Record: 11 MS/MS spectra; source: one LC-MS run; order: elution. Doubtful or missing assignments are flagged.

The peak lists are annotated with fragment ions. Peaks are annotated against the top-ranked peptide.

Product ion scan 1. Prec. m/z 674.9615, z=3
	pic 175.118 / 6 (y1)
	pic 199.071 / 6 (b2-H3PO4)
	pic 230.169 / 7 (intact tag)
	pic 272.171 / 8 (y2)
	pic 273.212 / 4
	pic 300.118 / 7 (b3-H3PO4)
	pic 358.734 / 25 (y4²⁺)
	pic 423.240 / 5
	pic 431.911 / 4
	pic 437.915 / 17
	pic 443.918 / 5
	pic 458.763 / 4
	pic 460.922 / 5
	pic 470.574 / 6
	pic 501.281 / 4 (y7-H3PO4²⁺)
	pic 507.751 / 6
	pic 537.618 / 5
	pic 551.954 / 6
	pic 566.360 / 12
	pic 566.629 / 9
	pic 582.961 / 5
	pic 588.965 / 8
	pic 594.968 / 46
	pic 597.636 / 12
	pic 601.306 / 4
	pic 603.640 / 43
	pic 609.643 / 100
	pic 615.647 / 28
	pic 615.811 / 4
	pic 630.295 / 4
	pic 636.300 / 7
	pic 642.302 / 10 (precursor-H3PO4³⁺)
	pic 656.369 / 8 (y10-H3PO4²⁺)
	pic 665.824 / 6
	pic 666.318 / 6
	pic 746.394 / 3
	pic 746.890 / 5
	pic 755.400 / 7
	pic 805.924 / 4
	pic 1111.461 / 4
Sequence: (ac)-S(ph)STESPGRTS(ph)DK(tmt)SPR (0.20) / (ac)-SSTES(ph)PGRTS(ph)DK(tmt)SPR (0.15) / (ac)-SS(ph)TESPGRTS(ph)DK(tmt)SPR (0.15) / (ac)-S(ph)STESPGRT(ph)SDK(tmt)SPR (0.10)

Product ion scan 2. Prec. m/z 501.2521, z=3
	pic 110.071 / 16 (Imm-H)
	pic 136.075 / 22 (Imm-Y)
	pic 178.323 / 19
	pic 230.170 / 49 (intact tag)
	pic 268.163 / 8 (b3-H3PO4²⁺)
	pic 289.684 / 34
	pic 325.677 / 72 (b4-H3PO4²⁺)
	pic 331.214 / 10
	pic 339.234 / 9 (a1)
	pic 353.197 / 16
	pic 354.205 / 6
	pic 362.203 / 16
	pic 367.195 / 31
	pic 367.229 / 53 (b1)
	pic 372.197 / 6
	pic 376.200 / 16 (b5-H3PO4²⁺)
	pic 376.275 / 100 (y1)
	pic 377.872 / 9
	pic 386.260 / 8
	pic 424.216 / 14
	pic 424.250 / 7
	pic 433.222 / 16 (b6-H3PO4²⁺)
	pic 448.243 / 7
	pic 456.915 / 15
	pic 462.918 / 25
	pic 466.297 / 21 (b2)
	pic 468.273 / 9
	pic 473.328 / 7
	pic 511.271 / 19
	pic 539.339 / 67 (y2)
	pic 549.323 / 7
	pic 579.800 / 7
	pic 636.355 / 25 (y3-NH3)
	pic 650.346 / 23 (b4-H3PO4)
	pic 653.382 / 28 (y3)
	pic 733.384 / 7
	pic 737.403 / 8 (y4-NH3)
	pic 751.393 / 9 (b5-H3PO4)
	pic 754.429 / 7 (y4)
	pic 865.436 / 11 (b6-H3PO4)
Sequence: (tmt)-HVS(ph)DTNYK(tmt) (0.99)

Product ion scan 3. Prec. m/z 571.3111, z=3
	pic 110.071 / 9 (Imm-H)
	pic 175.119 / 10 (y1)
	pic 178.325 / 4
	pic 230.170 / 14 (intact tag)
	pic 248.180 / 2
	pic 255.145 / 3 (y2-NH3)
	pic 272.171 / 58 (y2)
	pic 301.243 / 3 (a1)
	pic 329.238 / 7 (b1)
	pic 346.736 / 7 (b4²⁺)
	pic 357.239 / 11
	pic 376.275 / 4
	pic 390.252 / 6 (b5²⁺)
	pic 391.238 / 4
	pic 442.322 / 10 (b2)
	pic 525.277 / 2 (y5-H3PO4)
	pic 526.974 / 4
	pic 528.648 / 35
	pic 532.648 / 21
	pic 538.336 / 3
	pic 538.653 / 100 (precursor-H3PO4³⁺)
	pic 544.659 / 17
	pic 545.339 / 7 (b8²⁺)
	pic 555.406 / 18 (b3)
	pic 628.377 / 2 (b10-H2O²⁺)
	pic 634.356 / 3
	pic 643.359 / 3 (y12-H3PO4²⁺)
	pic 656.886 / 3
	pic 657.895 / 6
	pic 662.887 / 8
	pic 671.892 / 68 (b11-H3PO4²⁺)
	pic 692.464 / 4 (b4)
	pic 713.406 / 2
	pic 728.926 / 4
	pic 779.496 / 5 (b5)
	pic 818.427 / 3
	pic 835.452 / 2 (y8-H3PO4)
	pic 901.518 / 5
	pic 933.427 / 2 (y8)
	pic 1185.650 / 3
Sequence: (tmt)-VLLHSPGRPSS(ph)PR (0.90) / (tmt)-VLLHSPGRPS(ph)SPR (0.05)

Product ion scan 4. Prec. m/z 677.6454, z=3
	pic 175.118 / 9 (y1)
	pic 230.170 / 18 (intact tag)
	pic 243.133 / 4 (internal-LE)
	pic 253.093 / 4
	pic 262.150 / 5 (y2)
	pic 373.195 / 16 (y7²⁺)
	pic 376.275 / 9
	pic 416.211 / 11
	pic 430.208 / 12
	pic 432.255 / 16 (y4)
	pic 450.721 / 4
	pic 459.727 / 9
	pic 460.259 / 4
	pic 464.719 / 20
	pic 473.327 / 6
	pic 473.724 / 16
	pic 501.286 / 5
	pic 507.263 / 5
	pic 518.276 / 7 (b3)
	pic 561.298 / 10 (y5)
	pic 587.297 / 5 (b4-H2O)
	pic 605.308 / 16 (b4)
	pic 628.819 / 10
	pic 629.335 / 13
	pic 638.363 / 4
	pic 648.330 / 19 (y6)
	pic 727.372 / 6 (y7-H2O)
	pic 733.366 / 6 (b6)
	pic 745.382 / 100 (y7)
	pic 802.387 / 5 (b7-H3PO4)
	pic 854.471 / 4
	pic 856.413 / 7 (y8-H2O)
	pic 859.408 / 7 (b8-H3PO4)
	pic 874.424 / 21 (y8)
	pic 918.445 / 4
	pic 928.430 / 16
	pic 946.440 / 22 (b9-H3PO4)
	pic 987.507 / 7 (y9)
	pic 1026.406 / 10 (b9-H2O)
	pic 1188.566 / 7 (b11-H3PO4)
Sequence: (tmt)-NSSSAGS(ph)GSLEPSEGLSR (0.95)

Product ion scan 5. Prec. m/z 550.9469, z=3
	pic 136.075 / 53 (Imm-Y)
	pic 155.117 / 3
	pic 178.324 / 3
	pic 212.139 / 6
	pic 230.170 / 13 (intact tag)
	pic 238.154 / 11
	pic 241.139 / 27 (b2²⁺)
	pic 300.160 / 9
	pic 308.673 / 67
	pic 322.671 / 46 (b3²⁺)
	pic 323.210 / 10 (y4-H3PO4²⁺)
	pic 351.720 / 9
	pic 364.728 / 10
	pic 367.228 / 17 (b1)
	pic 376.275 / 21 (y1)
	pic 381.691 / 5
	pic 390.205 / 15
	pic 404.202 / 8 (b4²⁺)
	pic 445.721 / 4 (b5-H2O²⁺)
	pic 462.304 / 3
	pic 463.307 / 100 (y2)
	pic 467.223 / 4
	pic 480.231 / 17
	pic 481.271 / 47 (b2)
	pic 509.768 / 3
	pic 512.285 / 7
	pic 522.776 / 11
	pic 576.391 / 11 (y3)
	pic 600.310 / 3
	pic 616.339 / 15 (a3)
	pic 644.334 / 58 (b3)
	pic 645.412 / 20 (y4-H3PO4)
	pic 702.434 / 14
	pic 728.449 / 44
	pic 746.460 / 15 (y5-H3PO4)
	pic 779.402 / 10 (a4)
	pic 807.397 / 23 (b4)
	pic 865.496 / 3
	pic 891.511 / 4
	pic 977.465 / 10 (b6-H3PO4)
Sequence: (tmt)-HNYYTS(ph)ISK(tmt) (0.85) / (tmt)-HNYYT(ph)SISK(tmt) (0.10)

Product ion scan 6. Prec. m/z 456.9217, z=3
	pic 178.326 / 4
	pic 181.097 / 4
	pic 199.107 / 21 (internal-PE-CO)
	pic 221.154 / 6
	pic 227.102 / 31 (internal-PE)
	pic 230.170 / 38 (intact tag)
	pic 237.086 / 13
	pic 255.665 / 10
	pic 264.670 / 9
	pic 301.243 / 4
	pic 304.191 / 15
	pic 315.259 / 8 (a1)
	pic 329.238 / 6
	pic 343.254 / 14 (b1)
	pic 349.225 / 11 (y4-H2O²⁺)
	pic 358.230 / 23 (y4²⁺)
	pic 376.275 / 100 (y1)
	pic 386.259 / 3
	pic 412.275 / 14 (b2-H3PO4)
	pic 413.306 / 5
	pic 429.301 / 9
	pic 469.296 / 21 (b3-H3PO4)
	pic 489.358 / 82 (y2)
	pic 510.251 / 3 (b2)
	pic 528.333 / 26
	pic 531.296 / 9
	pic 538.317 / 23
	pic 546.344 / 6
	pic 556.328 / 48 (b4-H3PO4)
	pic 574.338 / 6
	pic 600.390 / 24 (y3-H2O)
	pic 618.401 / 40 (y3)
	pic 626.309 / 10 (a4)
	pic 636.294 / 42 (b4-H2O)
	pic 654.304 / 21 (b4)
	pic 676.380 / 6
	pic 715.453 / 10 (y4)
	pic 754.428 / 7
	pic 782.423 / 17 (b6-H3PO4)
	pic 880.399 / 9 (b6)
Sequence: (tmt)-IS(ph)GSPEIK(tmt) (0.98)

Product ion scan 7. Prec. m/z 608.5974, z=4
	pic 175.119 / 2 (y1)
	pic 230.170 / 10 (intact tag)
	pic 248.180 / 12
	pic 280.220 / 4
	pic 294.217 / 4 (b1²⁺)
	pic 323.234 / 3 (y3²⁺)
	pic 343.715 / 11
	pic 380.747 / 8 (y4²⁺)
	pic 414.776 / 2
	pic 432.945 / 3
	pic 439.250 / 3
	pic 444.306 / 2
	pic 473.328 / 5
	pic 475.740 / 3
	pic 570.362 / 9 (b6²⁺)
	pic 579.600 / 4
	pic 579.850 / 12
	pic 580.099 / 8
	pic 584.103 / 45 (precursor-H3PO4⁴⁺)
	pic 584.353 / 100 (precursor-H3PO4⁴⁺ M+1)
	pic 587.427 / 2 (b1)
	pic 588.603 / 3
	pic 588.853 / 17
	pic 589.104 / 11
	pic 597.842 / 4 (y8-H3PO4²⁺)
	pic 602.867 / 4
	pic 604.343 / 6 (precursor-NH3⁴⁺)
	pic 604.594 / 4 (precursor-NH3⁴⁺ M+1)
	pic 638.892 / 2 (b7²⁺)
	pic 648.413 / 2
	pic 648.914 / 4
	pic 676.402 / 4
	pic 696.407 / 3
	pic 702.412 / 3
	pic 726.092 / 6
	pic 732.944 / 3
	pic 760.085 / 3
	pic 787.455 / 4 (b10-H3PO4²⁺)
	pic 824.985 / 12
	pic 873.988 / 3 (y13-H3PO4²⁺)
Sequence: (tmt)-K(tmt)PLNIDHLS(ph)DDK(tmt)LR (0.90)

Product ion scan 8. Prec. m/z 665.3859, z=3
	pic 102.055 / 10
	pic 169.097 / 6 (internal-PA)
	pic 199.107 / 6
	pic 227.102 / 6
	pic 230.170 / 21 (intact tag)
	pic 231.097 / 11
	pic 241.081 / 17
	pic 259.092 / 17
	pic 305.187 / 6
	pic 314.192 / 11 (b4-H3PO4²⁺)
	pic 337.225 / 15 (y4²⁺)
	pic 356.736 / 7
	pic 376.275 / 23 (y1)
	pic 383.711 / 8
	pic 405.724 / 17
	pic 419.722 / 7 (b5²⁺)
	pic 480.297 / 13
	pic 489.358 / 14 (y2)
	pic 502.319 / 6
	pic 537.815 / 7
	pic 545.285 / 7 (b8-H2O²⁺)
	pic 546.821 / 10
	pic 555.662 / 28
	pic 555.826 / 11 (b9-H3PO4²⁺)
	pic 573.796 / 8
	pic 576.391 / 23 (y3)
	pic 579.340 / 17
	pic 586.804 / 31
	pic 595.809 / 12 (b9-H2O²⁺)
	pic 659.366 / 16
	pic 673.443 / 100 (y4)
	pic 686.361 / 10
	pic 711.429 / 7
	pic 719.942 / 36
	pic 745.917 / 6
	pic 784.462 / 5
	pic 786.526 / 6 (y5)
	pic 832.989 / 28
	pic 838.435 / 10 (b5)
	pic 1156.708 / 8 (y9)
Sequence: (tmt)-RAS(ph)TLPATTLPSLK(tmt) (0.60) / (tmt)-RAST(ph)LPATTLPSLK(tmt) (0.40)

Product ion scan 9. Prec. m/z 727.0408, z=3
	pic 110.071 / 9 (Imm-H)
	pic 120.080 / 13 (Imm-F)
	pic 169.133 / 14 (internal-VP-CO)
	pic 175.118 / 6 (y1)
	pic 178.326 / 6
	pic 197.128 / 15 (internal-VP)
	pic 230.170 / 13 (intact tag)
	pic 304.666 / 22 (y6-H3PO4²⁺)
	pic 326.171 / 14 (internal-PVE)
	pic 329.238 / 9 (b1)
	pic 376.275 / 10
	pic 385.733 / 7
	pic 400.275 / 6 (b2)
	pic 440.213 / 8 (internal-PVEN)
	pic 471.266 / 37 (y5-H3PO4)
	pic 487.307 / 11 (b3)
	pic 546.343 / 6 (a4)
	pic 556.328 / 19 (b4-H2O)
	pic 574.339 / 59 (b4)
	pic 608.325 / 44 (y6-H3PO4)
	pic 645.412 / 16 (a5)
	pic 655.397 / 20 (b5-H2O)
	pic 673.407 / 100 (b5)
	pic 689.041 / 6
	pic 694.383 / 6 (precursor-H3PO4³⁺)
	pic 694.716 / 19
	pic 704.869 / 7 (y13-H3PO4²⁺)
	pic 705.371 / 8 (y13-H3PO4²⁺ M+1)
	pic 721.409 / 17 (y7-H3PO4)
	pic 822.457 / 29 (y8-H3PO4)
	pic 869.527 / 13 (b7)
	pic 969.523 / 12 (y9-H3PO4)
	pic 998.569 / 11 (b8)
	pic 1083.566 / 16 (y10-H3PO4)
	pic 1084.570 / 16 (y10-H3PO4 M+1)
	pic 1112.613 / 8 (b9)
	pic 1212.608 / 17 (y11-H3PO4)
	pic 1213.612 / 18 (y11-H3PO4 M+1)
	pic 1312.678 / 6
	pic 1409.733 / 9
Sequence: (tmt)-VASSVPVENFTIHGGLS(ph)R (0.99)

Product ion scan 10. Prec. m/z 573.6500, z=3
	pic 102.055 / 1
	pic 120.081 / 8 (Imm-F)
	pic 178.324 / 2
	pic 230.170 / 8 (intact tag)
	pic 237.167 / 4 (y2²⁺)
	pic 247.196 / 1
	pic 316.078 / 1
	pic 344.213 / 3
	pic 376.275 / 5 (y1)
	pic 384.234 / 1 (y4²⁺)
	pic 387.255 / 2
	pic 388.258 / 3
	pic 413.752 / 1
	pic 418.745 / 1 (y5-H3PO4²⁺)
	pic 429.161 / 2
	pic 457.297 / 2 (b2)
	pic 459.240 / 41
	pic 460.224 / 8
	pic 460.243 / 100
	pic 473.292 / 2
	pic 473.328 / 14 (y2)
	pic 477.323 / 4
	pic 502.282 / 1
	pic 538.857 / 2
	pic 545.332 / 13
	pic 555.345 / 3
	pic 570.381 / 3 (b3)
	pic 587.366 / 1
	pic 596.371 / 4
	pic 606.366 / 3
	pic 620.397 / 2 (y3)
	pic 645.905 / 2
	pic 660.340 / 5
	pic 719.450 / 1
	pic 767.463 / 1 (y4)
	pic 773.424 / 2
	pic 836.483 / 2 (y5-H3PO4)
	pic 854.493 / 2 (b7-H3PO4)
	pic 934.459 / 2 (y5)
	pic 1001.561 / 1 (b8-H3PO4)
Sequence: (tmt)-QVIGTGS(ph)FFPK(tmt) (0.85) / (tmt)-QVIGT(ph)GSFFPK(tmt) (0.15)

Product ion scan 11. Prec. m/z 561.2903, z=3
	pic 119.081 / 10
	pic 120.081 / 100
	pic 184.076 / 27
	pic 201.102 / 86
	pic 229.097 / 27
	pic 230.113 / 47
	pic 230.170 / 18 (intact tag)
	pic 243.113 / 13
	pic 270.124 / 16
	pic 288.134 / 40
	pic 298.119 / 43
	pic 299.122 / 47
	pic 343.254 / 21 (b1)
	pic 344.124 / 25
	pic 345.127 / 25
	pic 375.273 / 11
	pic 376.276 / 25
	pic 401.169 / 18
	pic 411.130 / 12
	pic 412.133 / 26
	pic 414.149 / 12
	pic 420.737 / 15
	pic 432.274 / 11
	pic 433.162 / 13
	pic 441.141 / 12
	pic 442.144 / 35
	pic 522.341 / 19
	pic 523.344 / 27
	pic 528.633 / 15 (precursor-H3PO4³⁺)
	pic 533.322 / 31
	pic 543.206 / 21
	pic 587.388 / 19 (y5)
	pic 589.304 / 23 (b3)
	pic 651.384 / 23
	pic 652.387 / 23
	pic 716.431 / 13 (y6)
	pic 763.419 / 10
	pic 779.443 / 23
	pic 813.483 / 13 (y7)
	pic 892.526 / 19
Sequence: (tmt)-IPC(mmts)VT(ph)PETVVIR (0.90)

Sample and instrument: The sample originates from Mus musculus. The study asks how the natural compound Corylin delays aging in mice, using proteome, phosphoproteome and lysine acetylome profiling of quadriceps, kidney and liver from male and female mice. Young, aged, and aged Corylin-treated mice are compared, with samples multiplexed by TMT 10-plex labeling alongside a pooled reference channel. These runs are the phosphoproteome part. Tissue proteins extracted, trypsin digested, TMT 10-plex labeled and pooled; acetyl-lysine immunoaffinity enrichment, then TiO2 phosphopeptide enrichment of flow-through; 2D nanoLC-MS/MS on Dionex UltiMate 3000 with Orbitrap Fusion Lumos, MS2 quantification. Sample details: strain: C57BL/6J; material: quadriceps muscle; extract: TiO2 phosphopeptide enrichment (acetyl-lysine flow-through); sex: female; mixed groups: young, aged, aged + Corylin, pooled reference. The digesting enzyme was trypsin. Spectra from Orbitrap Fusion Lumos.